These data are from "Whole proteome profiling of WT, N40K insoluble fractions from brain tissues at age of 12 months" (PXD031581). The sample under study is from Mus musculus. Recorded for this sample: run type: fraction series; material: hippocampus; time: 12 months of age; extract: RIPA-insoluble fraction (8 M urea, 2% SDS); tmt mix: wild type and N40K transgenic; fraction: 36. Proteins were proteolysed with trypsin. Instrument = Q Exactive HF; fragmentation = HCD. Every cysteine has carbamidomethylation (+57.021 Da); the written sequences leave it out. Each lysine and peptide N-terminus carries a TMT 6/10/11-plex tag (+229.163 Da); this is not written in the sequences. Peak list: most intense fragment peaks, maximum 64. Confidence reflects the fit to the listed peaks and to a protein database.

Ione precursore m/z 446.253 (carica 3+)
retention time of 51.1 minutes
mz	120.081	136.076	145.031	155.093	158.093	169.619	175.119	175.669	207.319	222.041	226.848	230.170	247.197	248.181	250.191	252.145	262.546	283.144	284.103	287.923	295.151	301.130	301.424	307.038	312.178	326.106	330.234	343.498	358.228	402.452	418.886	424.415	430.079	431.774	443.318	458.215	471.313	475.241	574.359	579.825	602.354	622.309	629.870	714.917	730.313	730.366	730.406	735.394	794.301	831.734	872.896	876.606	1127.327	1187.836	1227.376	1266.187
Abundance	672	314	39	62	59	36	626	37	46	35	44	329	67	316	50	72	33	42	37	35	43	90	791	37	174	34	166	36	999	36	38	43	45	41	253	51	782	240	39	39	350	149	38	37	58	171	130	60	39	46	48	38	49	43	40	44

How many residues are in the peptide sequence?
The peptide is 8 residues long.

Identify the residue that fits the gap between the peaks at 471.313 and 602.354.
The separation is 131.041, consistent with methionine (M) at residue mass 131.040.

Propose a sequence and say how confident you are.
- QLMLFYHR, 99%

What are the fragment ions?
[(175.119, "y1"), (312.178, "y2"), (475.241, "y3"), (622.309, "y4"), (735.394, "y5"), (358.228, "b1"), (471.313, "b2"), (602.354, "b3"), (158.093, "y1-NH3"), (295.151, "y2-NH3"), (458.215, "y3-NH3"), (330.234, "a1"), (443.318, "a2"), (574.359, "a3"), (301.130, "YH internal"), (120.081, "Imm-F"), (136.076, "Imm-Y"), (230.170, "tag ion")]

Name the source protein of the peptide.
Cilia- and flagella-associated protein 298 (Cfap298, Q8BL95), residues 241 to 248.

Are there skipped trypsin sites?
It has none.

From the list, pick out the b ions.
b1, b2 and b3.